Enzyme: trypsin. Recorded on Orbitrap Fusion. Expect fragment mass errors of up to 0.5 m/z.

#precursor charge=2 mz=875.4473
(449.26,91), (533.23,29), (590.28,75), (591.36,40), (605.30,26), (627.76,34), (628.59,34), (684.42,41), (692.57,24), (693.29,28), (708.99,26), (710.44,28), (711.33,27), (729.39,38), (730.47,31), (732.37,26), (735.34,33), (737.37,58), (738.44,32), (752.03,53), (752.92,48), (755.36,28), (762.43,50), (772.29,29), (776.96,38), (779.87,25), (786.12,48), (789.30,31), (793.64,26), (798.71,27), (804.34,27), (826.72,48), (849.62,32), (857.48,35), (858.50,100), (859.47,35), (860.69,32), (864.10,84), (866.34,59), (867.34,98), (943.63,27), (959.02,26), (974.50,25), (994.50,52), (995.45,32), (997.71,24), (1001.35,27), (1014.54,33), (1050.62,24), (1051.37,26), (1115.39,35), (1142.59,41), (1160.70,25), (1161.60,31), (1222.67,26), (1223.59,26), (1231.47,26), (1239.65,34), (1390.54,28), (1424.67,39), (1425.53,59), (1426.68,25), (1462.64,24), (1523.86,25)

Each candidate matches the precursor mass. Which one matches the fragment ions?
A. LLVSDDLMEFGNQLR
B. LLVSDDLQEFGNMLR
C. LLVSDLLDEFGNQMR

Best fit: B

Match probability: 99%
Interpreted peaks: {"533.23": "y4", "590.28": "y5", "737.37": "y6", "994.50": "y8", "1222.67": "y10", "1424.67": "y12", "1523.86": "y13", "762.43": "y13^2+", "1160.70": "b10", "1462.64": "b13", "1142.59": "b10-H2O", "738.44": "y6 isotope", "995.45": "y8 isotope"}